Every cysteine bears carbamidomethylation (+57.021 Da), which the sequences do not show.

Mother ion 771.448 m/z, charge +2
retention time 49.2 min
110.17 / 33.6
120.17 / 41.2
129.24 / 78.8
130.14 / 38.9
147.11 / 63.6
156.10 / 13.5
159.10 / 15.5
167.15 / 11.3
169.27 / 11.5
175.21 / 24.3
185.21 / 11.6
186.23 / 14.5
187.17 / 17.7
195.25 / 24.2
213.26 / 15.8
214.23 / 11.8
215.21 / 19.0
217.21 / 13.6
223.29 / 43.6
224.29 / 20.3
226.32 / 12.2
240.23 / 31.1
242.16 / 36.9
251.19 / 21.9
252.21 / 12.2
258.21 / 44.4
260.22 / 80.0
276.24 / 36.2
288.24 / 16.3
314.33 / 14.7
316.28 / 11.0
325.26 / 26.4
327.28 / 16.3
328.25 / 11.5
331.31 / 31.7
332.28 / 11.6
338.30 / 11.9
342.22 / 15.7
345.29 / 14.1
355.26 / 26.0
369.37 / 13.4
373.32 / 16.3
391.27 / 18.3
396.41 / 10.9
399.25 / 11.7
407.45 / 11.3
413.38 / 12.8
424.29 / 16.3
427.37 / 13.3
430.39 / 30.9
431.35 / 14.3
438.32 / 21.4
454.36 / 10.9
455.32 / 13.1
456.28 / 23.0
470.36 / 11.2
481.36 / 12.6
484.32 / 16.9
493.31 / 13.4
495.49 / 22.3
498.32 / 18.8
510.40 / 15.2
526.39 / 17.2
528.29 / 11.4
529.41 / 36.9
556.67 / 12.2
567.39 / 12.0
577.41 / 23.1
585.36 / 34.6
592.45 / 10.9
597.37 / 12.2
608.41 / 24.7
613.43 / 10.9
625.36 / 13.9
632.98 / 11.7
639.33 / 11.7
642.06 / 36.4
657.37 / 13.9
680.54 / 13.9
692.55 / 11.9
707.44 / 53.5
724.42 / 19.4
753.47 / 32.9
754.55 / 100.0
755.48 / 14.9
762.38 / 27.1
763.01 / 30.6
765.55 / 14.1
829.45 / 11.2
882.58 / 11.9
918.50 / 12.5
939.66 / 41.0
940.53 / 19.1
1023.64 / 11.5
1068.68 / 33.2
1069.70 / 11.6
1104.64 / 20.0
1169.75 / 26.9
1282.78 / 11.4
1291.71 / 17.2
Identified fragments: 147.11: y1+ +K; 331.31: y3+ +AI; 430.39: y4+ +V; 529.41: y5+ +V; 657.37: y6+ +Q; 754.55: y7+ +P; 882.58: y8+ +K; 939.66: y9+ +G; 470.36: y9++; 1068.68: y10+ +E; 1169.75: y11+ +T; 692.55: y13++ +TL; 159.10: b2+ +TG; 373.32: b4+ +TL; 129.24: y1-H2O+; 355.26: b4-H2O+; 456.28: b5-H2O+; 345.29: a4+; 242.16: b3-H2O+ or y2-H2O+; 260.22: y2+ or b3+; 585.36: b6-H2O+ or y11++; 642.06: y12++ or b13++; 1282.78: y12+ or b13+; 762.38: parent-H2O++; 755.48: y7+ M+1; 940.53: y9+ M+1; 1069.70: y10+ M+1
Ranking:
#1 TGTLTEGKPQVVAIK - almost certain, 99%
PTMs: none
Formula: C68H120N18O22
Calculated monoisotopic mass: 1540.8825 Da
Backbone bonds with an ion: 11 of 14
Measured neutral mass: 1540.881 Da
Residues the ladder does not order: T1-G2, T3-L4, A13-I14

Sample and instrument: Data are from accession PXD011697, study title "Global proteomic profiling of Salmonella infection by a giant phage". Experimental condition: organism: Salmonella enterica serovar Typhimurium; material: cells; medium: M9CA medium with glucose. Proteins were cut into peptides with trypsin. MS instrument: Orbitrap Fusion Lumos. Fragment tolerance: 0.5 m/z.